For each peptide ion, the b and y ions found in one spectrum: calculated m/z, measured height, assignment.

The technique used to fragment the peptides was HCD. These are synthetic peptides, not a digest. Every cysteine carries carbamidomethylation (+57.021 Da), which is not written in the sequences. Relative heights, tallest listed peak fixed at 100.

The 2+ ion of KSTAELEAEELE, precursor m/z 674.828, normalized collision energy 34
148.060 100 "y1"
216.134 2 "b2"
261.145 75 "y2"
317.182 3 "b3"
380.198 5 "b7^2+"
388.219 7 "b4"
390.187 3 "y3"
415.716 4 "b8^2+"
480.238 2 "b9^2+"
517.262 22 "b5"
630.346 29 "b6"
759.388 48 "b7"
830.425 49 "b8"
959.468 62 "b9"
1088.511 81 "b10"
1201.595 6 "b11"

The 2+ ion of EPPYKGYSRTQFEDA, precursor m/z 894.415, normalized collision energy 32
205.082 4 "y2"
227.103 10 "b2"
324.155 5 "b3"
481.193 3 "y4"
487.219 1 "b4"
590.293 1 "b10^2+"
615.314 1 "b5"
651.310 11 "y11^2+"
654.323 5 "b11^2+"
672.335 1 "b6"
710.299 2 "y6"
727.857 6 "b12^2+"
732.841 4 "y12^2+"
781.368 34 "y13^2+"
792.378 3 "b13^2+"
829.894 100 "y14^2+"
849.892 6 "b14^2+"
866.400 4 "y7"
953.432 15 "y8"
1116.496 13 "y9"
1173.517 88 "y10"
1301.612 23 "y11"
1464.675 12 "y12"
1561.728 29 "y13"

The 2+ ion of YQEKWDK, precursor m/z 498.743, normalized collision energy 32
147.113 36 "y1"
262.140 31 "y2"
292.129 41 "b2"
417.211 10 "y6^2+"
421.172 8 "b3"
448.219 59 "y3"
576.314 26 "y4"
705.357 100 "y5"
735.346 13 "b5"
833.415 38 "y6"
850.373 13 "b6"

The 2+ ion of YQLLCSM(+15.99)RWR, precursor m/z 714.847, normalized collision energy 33
175.119 42 "y1"
292.129 100 "b2"
361.198 17 "y2"
405.213 41 "b3"
517.299 5 "y3"
518.297 11 "b4"
569.286 6 "y8^2+"
633.316 7 "y9^2+"
911.397 4 "y6"
1068.496 6 "b8"
1137.566 4 "y8"
1254.576 3 "b9"

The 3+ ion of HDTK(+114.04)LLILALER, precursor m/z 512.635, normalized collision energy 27
175.119 4 "y1"
253.093 4 "b2"
298.643 1 "b4^2+"
301.187 6 "y5^2+"
304.162 4 "y2"
355.185 13 "b5^2+"
357.729 2 "y6^2+"
411.727 33 "b6^2+"
417.246 22 "y3"
468.269 23 "b7^2+"
488.283 67 "y4"
524.811 5 "b8^2+"
560.330 2 "b9^2+"
596.279 8 "b4"
601.367 100 "y5"
709.363 19 "b5"
714.451 55 "y6"
822.447 30 "b6"
827.535 14 "y7"
935.531 14 "b7"
940.619 2 "y8"